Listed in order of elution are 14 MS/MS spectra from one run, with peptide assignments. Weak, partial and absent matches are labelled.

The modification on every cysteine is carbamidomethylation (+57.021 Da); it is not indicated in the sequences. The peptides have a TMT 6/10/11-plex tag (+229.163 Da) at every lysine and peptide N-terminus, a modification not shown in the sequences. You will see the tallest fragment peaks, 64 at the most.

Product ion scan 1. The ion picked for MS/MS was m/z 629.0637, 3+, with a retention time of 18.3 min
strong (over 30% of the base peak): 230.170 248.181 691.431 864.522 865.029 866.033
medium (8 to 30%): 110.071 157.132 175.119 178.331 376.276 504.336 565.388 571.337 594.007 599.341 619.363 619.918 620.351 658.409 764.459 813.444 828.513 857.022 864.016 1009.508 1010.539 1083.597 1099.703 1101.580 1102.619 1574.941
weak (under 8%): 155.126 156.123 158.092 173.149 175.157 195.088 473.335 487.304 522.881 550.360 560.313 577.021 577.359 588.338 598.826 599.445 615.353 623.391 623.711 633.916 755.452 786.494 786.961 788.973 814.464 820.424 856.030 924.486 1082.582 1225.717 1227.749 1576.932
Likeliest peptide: KKQGHDQK (near certain)
Calculated monoisotopic mass: 1884.1717 Da
Species: Homo sapiens
Observed mass: 1884.169 Da
Matched peaks:
- y1 +K, 376.276
- y2 +Q, 504.336
- y3 +D, 619.363
- y5 +GH, 813.444
- b4²⁺, 565.388
- b5²⁺ +H, 633.916
- b6²⁺ +D, 691.431
- b7²⁺ +Q, 755.452
- y2-NH3, 487.304
- precursor-NH3³⁺, 623.391
- immonium H, 110.071
- intact tag, 230.170

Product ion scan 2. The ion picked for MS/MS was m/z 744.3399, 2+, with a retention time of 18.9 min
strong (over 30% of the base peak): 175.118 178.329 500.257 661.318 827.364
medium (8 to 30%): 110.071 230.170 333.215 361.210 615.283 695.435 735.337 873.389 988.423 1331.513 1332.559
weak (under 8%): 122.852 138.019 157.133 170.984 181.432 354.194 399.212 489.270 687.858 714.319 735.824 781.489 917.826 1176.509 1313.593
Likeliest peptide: MQGDPDDTSHR (near certain)
Calculated monoisotopic mass: 1486.6673 Da
Species: Homo sapiens
Observed mass: 1486.665 Da
Matched peaks:
- y1 +R, 175.118
- y3 +SH, 399.212
- y4 +T, 500.257
- y5 +D, 615.283
- y7 +PD, 827.364
- b1 +M, 361.210
- b2 +Q, 489.270
- b4 +GD, 661.318
- b6 +PD, 873.389
- b7 +D, 988.423
- b9 +TS, 1176.509
- a1, 333.215
- precursor-H2O²⁺, 735.337
- precursor-NH3²⁺, 735.824
- immonium H, 110.071
- intact tag, 230.170

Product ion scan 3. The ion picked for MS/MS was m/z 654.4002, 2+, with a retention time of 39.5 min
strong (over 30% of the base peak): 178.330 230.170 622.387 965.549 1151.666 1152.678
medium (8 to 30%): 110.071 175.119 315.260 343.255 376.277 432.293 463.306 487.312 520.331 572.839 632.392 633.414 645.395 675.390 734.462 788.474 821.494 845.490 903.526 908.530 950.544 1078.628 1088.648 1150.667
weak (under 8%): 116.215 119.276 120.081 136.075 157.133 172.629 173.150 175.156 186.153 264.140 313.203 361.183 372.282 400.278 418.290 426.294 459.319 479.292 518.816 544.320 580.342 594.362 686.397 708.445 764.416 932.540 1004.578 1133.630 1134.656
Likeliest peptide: LGSSTLGSK (near certain)
Calculated monoisotopic mass: 1306.7862 Da
Species: Homo sapiens
Observed mass: 1306.786 Da
Matched peaks:
- y1 +K, 376.277
- y2 +S, 463.306
- y3 +G, 520.331
- y4 +L, 633.414
- y5 +T, 734.462
- y6 +S, 821.494
- y7 +S, 908.530
- y8 +G, 965.549
- b1 +L, 343.255
- b2 +G, 400.278
- b3 +S, 487.312
- b5 +ST, 675.390
- b6 +L, 788.474
- b7 +G, 845.490
- a1, 315.260
- a2, 372.282
- a3, 459.319
- precursor-H2O²⁺, 645.395
- intact tag, 230.170

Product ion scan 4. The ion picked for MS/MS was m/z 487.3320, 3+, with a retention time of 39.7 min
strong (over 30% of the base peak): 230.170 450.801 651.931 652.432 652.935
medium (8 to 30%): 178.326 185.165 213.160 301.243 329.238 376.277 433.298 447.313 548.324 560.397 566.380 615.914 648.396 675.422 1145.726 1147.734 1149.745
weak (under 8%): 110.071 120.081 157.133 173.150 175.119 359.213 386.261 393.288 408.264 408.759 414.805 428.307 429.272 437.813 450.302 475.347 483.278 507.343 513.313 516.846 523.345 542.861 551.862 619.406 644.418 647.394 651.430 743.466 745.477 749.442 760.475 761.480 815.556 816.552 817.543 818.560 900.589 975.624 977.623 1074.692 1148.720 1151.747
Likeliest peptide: VVKDLAK (near certain)
Calculated monoisotopic mass: 1458.9742 Da
Observed mass: 1458.974 Da
Matched peaks:
- y1 +K, 376.277
- y2 +A, 447.313
- y3 +L, 560.397
- y4 +D, 675.422
- y5²⁺ +K, 516.846
- y6²⁺ +V, 566.380
- b1 +V, 329.238
- b2 +V, 428.307
- b3²⁺ +K, 393.288
- b4 +D, 900.589
- b4²⁺, 450.801
- b5²⁺ +L, 507.343
- b6²⁺ +A, 542.861
- a1, 301.243
- intact tag, 230.170

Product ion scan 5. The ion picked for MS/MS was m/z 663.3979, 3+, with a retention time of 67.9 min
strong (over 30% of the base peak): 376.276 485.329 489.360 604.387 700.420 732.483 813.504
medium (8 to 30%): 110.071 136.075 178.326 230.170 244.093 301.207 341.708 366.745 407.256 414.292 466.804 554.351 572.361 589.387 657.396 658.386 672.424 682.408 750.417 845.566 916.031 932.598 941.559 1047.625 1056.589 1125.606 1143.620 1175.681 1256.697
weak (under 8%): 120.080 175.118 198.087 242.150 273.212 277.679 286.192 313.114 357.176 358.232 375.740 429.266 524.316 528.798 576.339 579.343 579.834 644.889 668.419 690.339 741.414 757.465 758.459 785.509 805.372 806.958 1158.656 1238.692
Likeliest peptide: AGLAASLQLTETQVK (very likely)
Calculated monoisotopic mass: 1987.1719 Da
Species: Homo sapiens
Observed mass: 1987.172 Da
Matched peaks:
- y1 +K, 376.276
- y7, 1047.625
- y7²⁺, 524.316
- y8 +Q, 1175.681
- y9²⁺ +L, 644.889
- b1 +A, 301.207
- b2 +G, 358.232
- b6, 700.420
- b7 +L, 813.504
- b8 +Q, 941.559
- y8-NH3, 1158.656
- y8-H2O²⁺, 579.343
- y8-NH3²⁺, 579.834
- b6-H2O, 682.408
- a1, 273.212
- a6, 672.424
- a7, 785.509
- precursor-H2O³⁺, 657.396
- int. GLA, 242.150
- intact tag, 230.170

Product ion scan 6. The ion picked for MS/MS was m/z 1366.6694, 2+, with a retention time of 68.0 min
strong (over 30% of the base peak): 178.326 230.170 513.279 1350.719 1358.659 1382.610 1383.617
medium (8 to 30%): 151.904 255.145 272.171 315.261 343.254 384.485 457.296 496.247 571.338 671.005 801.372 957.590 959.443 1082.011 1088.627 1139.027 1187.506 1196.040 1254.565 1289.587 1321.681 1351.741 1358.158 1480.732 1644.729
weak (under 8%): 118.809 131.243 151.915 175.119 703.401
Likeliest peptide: INNCKFDEFFSAGCAPGSPR (near certain)
Calculated monoisotopic mass: 2731.3252 Da
Species: Bos taurus
Observed mass: 2731.324 Da
Matched peaks:
- y1 +R, 175.119
- y2 +P, 272.171
- y5 +PGS, 513.279
- y8 +GCA, 801.372
- y10 +SA, 959.443
- y13 +EFF, 1382.610
- y15 +FD, 1644.729
- b1 +I, 343.254
- b2 +N, 457.296
- b3 +N, 571.338
- b5 +CK, 1088.627
- b7 +FD, 1350.719
- y2-NH3, 255.145
- y5-NH3, 496.247
- a1, 315.261
- precursor-NH3²⁺, 1358.158
- intact tag, 230.170
- precursor-NH3²⁺ 13C, 1358.659
- y13 13C, 1383.617

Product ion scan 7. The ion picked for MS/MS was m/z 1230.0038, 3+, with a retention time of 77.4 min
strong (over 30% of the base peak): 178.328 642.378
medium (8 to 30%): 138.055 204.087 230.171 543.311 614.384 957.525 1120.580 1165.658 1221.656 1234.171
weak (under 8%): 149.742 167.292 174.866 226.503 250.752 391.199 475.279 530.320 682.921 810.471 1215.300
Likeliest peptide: AGGAGVPAFYTPTGYGTLVQEGGSPIKYNK (toss-up)
Observed mass: 3686.990 Da
Matched peaks:
- y8²⁺, 682.921
- y19²⁺, 1234.171
- b5, 543.311
- b6 +V, 642.378
- b8 +PA, 810.471
- b9 +F, 957.525
- b10 +Y, 1120.580
- b11 +T, 1221.656
- a6, 614.384
- intact tag, 230.171

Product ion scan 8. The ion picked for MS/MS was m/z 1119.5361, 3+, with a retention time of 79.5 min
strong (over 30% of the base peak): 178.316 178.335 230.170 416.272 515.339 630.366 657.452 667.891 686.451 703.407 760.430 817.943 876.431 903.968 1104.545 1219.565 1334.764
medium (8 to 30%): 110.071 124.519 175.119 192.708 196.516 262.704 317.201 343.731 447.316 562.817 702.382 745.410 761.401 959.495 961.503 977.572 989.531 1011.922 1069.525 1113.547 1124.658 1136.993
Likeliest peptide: SVVDMDLDDTDDGDDNAPLFYQPGKR (near certain)
Calculated monoisotopic mass: 3355.5920 Da
Species: Homo sapiens
Observed mass: 3355.586 Da
Matched peaks:
- y1 +R, 175.119
- y4 +PGK, 686.451
- y4²⁺, 343.731
- y6 +YQ, 977.572
- y7²⁺ +F, 562.817
- y9 +PL, 1334.764
- y9²⁺, 667.891
- y10²⁺ +A, 703.407
- y11²⁺ +N, 760.430
- y12²⁺ +D, 817.943
- y14²⁺ +GD, 903.968
- y17²⁺ +TDD, 1069.525
- b1 +S, 317.201
- b2 +V, 416.272
- b3 +V, 515.339
- b4 +D, 630.366
- b5 +M, 761.401
- b6 +D, 876.431
- b7 +L, 989.531
- b8 +D, 1104.545
- b9 +D, 1219.565
- precursor-H2O³⁺, 1113.547
- intact tag, 230.170

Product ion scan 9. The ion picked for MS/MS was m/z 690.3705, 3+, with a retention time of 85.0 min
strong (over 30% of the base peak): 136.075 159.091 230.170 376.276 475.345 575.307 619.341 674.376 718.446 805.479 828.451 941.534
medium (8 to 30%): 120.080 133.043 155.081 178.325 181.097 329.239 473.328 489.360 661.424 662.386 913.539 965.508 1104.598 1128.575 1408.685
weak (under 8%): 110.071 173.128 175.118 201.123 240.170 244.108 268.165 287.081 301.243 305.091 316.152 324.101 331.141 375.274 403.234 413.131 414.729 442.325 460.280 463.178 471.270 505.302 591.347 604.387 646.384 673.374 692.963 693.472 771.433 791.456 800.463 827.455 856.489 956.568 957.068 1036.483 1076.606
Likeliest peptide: VMDVPGLYCSGWVK (near certain)
Calculated monoisotopic mass: 2068.0891 Da
Species: Homo sapiens
Observed mass: 2068.090 Da
Matched peaks:
- y1 +K, 376.276
- y2 +V, 475.345
- y3 +W, 661.424
- y4 +G, 718.446
- y5 +S, 805.479
- y6 +C, 965.508
- y7 +Y, 1128.575
- b1 +V, 329.239
- b2 +M, 460.280
- b3 +D, 575.307
- b4 +V, 674.376
- b5 +P, 771.433
- b6 +G, 828.451
- b7 +L, 941.534
- b8 +Y, 1104.598
- b11 +CSG, 1408.685
- a1, 301.243
- a4, 646.384
- a7, 913.539
- a8, 1076.606
- int. PG, 155.081
- int. GW, 244.108
- int. PGL, 268.165
- int. CSG-H2O, 287.081
- int. CSG, 305.091
- int. YC, 324.101
- int. SGW, 331.141
- immonium C(cam), 133.043
- immonium Y, 136.075
- immonium W, 159.091
- intact tag, 230.170

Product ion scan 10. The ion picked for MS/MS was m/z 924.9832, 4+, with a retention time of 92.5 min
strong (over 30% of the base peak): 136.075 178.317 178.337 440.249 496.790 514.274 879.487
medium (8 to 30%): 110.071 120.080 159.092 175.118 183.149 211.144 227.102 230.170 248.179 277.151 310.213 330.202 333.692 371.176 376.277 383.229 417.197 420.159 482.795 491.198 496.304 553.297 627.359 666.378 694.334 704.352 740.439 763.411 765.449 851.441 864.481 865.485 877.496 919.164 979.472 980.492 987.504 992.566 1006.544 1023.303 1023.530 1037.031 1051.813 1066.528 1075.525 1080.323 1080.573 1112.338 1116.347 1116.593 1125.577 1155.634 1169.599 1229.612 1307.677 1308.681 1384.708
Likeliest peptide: GHELVNIYCPIVVSNAGLFNTYEHLLPGNAR (near certain)
Calculated monoisotopic mass: 3695.9085 Da
Species: Homo sapiens
Observed mass: 3695.904 Da
Matched peaks:
- y1 +R, 175.118
- y5, 514.274
- y6 +L, 627.359
- y7 +L, 740.439
- y8 +H, 877.496
- y9 +E, 1006.544
- y10 +Y, 1169.599
- y12 +NT, 1384.708
- y15²⁺ +GLF, 851.441
- y18²⁺ +SNA, 987.504
- y19²⁺ +V, 1037.031
- b3 +GHE, 553.297
- b3²⁺, 277.151
- b4 +L, 666.378
- b4²⁺, 333.692
- b5 +V, 765.449
- b5²⁺, 383.229
- b6 +N, 879.487
- b6²⁺, 440.249
- b7 +I, 992.566
- b7²⁺, 496.790
- b8 +Y, 1155.634
- b11²⁺ +CPI, 763.411
- int. PI-CO, 183.149
- int. PI, 211.144
- int. PIV, 310.213
- int. CPI, 371.176
- immonium H, 110.071
- immonium F, 120.080
- immonium Y, 136.075
- intact tag, 230.170

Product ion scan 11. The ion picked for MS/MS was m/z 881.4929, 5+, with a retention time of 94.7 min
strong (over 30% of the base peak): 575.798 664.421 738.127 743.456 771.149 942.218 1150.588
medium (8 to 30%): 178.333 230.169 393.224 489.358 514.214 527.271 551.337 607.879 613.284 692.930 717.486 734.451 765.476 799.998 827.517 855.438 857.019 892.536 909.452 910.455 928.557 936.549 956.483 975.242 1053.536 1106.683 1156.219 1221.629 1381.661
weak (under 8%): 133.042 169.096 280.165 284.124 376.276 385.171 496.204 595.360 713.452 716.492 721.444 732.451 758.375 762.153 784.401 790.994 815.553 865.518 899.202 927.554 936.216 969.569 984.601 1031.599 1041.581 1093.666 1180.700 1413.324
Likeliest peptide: KQSLGELIGTLNAAKVPADTEVVCAPPTAYIDFAR (near certain)
Calculated monoisotopic mass: 4402.4179 Da
Species: Homo sapiens
Observed mass: 4402.428 Da
Matched peaks:
- y3 +FAR, 393.224
- y6 +YID, 784.401
- y7 +A, 855.438
- y8 +T, 956.483
- y9 +P, 1053.536
- y9²⁺, 527.271
- y10 +P, 1150.588
- y10²⁺, 575.798
- y11 +A, 1221.629
- y12 +C, 1381.661
- b6²⁺, 551.337
- b7²⁺ +L, 607.879
- b8²⁺ +I, 664.421
- b9²⁺ +G, 692.930
- b10²⁺ +T, 743.456
- b11²⁺ +L, 799.998
- b12²⁺ +N, 857.019
- b13²⁺ +A, 892.536
- b15²⁺ +AK, 1106.683
- b15³⁺, 738.127
- b16²⁺ +V, 1156.219
- b16³⁺, 771.149
- b19³⁺ +PAD, 865.518
- b20³⁺ +T, 899.202
- b21³⁺ +E, 942.218
- b22³⁺ +V, 975.242
- b10-H2O²⁺, 734.451
- b11-H2O²⁺, 790.994
- int. PA, 169.096
- int. PAD, 284.124
- int. PADT, 385.171
- int. PADTE, 514.214
- int. PADTEV, 613.284
- immonium C(cam), 133.042
- intact tag, 230.169

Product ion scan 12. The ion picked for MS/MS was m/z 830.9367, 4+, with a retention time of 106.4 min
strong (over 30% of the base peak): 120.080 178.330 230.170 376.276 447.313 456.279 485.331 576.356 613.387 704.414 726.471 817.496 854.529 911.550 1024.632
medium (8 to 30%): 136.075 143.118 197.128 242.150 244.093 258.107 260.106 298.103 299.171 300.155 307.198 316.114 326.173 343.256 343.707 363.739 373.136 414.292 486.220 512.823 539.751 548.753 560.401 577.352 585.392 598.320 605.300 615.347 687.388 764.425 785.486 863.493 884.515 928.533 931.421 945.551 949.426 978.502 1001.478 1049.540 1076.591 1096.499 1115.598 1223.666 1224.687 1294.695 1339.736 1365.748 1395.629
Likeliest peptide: IAAQLQGIEADMLDQEAAFMQIQEAK (near certain)
Calculated monoisotopic mass: 3319.7198 Da
Species: Homo sapiens
Observed mass: 3319.718 Da
Matched peaks:
- y1 +K, 376.276
- y2 +A, 447.313
- y3 +E, 576.356
- y4 +Q, 704.414
- y5 +I, 817.496
- y6 +Q, 945.551
- y7 +M, 1076.591
- y8 +F, 1223.666
- y9 +A, 1294.695
- y10 +A, 1365.748
- b1 +I, 343.256
- b2 +A, 414.292
- b3 +A, 485.331
- b4 +Q, 613.387
- b5 +L, 726.471
- b6 +Q, 854.529
- b7 +G, 911.550
- b8 +I, 1024.632
- b11 +EAD, 1339.736
- y4-NH3, 687.388
- y4-H2O²⁺, 343.707
- y6-NH3, 928.533
- a4, 585.392
- int. QL, 242.150
- int. DQ, 244.093
- int. QE, 258.107
- int. MQ, 260.106
- int. EAD-H2O, 298.103
- int. LQG, 299.171
- int. GIE, 300.155
- int. EAD, 316.114
- int. DQE, 373.136
- int. LDQE, 486.220
- immonium F, 120.080
- intact tag, 230.170

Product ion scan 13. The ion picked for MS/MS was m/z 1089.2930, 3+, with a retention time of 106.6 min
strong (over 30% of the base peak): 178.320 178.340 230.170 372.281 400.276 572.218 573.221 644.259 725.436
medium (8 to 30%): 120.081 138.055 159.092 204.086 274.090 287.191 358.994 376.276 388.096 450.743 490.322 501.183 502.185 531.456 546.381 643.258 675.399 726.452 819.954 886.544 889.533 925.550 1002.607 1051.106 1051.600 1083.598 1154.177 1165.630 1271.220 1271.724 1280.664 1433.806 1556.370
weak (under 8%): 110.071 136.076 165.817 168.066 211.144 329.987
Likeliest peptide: GIPLDFSSSLGIIVKDFETIGQNK (very likely)
Calculated monoisotopic mass: 3264.8578 Da
Species: Homo sapiens
Observed mass: 3264.857 Da
Matched peaks:
- y1 +K, 376.276
- y2 +N, 490.322
- y4 +GQ, 675.399
- y6 +TI, 889.533
- y8 +FE, 1165.630
- y9 +D, 1280.664
- y12²⁺ +IVK, 925.550
- y17²⁺, 1154.177
- y19²⁺ +FS, 1271.220
- y22²⁺ +PLD, 1433.806
- b1 +G, 287.191
- b2 +I, 400.276
- b5 +PLD, 725.436
- b16²⁺, 1051.106
- a2, 372.281
- precursor-NH3³⁺, 1083.598
- immonium F, 120.081
- intact tag, 230.170
- b16²⁺ 13C, 1051.600
- y19²⁺ 13C, 1271.724

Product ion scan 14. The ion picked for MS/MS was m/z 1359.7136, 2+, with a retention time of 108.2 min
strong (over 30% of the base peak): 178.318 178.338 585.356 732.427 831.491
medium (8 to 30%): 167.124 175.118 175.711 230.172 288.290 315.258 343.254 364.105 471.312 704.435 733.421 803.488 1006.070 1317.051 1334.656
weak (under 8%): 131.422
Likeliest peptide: LQNFVPIDLDEWWAQQFLAR (very likely)
Calculated monoisotopic mass: 2717.4169 Da
Species: Homo sapiens
Observed mass: 2717.413 Da
Matched peaks:
- y1 +R, 175.118
- y10, 1334.656
- b1 +L, 343.254
- b2 +Q, 471.312
- b3 +N, 585.356
- b4 +F, 732.427
- b5 +V, 831.491
- a1, 315.258
- intact tag, 230.172

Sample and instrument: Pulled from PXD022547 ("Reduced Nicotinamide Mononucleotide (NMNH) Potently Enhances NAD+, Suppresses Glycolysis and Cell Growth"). The specimen is from Homo sapiens. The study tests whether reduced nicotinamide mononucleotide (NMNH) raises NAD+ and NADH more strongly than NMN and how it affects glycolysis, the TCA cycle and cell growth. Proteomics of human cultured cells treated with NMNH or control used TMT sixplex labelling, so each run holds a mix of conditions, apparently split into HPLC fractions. Proteins were cut into peptides with trypsin. Which instrument and fragmentation? Orbitrap Fusion Lumos and HCD.